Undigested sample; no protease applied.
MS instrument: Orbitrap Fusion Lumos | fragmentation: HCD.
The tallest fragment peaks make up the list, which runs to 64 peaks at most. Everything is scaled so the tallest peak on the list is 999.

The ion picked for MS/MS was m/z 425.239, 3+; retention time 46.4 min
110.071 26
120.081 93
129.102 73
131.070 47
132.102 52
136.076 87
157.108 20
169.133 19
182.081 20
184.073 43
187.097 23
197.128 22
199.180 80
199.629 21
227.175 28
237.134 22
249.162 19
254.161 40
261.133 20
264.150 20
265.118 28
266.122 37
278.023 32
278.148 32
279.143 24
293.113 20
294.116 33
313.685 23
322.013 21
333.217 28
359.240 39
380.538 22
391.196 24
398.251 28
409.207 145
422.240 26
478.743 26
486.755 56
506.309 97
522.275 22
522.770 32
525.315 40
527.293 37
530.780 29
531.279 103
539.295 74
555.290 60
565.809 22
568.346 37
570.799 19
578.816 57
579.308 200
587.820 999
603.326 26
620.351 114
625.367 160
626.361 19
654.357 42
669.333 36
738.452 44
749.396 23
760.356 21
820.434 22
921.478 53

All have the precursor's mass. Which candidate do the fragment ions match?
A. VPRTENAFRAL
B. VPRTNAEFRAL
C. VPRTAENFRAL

The answer is C, VPRTAENFRAL. Tally of matched b and y ions: 8 for A, 8 for B and 12 for C.

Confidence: 99%
Peak identities:
imm(F) 120.081
y1 132.102
a2 169.133
b2 197.128
int PR 254.161
y3 359.240
y4 506.309
b5 525.315
y9-NH3++ 530.780
y9++ 539.295
int PRTAE 555.290
y10-H2O++ 578.816
y10-NH3++ 579.308
y10++ 587.820
y5-NH3 603.326
y5 620.351
a6 626.361
b6 654.357
int PRTAEN 669.333
y6 749.396
y7 820.434
y8 921.478